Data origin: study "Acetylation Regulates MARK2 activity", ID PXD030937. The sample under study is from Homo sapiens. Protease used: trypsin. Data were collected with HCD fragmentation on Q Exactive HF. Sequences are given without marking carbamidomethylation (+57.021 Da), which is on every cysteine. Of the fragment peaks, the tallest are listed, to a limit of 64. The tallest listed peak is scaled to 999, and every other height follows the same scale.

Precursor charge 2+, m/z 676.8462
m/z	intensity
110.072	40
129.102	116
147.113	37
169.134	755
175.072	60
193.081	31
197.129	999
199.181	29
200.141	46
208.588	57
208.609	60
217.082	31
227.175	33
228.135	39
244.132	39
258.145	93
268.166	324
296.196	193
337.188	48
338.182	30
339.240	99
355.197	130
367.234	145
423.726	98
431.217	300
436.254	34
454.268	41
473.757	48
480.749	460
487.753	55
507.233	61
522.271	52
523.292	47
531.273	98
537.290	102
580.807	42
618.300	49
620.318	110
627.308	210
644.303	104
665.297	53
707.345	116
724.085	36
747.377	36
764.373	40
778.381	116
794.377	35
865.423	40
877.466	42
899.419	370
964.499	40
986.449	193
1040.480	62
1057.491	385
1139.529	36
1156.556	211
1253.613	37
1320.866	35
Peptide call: VPVASPSAHNISSS - 99%
Modified residues: none | Elemental formula: C57H93N17O21 | Error: +3.4 ppm | Explained intensity: 76% | Bond coverage: 10 of 13 | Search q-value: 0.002 | Source protein: Serine/threonine-protein kinase MARK2 (MARK2, Q7KZI7) | Organism: Homo sapiens
Peak annotations: b2 197.129; a2 169.134; b10^2 480.749; y11 1057.491; y9 899.419; internal-PVA 268.166; y12 1156.556; y13^2 627.308; y10 986.449; b3 296.196; b4 367.234; internal-PVAS 355.197; internal-PSAHNI 620.318; y6 644.303; b11^2 537.290; a4 339.240; b9^2 423.726; internal-VAS 258.145; internal-PSAHN 507.233; y2-18 175.072; y13-18^2 618.300; internal-NI-28 200.141; b12^2 580.807; b5 454.268; immonium H 110.072; internal-NI 228.135; y13 1253.613; y12-17 1139.529; b5-18 436.254; y2 193.081